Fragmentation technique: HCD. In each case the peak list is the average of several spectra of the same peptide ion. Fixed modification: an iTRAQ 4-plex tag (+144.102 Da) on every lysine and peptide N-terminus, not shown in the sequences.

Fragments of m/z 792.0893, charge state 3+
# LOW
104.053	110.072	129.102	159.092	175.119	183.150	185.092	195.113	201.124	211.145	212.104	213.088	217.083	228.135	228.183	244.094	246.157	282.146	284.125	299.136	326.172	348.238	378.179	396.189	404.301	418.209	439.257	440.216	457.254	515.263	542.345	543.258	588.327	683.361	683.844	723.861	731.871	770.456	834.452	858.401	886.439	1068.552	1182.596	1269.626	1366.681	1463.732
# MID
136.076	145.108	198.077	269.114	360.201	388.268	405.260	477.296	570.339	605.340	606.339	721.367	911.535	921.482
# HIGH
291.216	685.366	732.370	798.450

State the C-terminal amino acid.
Lysine (K).

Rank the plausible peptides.
* TNPLDLLPPSNFSLDEWK | 99%

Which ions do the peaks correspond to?
685.366 b5 | 798.450 b6 | 732.370 y11++ | 291.216 y1 | 477.296 y2 | 360.201 b2 | 606.339 y3 | 921.482 y6 | 911.535 b7 | 721.367 y4 | 145.108 intact tag | 570.339 b4 | 588.327 y3-H2O | 834.452 y5 | 1366.681 y10 | 326.172 internal PLD | 396.189 internal PPSN | 159.092 W immonium | 543.258 internal PPSNF | 683.844 y10++ | 299.136 internal PSN | 457.254 b3 | 1068.552 y7 | 723.861 y11-NH3++ | 1269.626 y9 | 770.456 a6 | 282.146 internal PPS | 212.104 internal NP | 1463.732 y11 | 201.124 internal SL | 185.092 internal PS | 183.150 internal PL-CO | 542.345 a4 | 439.257 internal PLDL | 195.113 internal PP | 211.145 internal PL | 1182.596 y8 | 246.157 b1 | 440.216 internal NPLD

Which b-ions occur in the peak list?
b1, b2, b3, b4, b5, b6 and b7.

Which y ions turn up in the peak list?
y1, y2, y3, y4, y5, y6, y7, y8, y9, y10 and y11.